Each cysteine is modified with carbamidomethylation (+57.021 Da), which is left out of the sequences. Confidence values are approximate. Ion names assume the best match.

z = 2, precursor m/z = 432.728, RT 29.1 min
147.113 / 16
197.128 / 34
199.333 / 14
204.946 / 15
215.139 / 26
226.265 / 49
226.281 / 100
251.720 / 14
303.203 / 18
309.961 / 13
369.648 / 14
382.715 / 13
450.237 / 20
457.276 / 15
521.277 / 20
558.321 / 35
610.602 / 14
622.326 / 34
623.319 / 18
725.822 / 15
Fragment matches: 147.11 (y1), 303.20 (y3), 450.24 (y4), 521.28 (y5), 622.33 (y6), 457.28 (y5-CH4SO), 558.32 (y6-CH4SO), 215.14 (a2)
Sequences that fit: {"ELTAM[+15.9949]GVK": 0.99}
Chemical formula: C36H65N9O13S; Matched intensity: 37%; Cleavages seen: 5 of 7; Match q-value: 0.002; From protein: ATP synthase gamma chain, chloroplastic (ATPC, P12113); Taxon: Chlamydomonas reinhardtii; Order not shown by the fragments: E1-L2, G6-V7

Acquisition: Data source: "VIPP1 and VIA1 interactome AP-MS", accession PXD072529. Species listed for the study: Synechocystis sp. PCC 6803 and Chlamydomonas reinhardtii. The sample: extract: co-immunoprecipitation eluate, in-gel trypsin digest. Protease for the digest: trypsin. Fragmentation = HCD.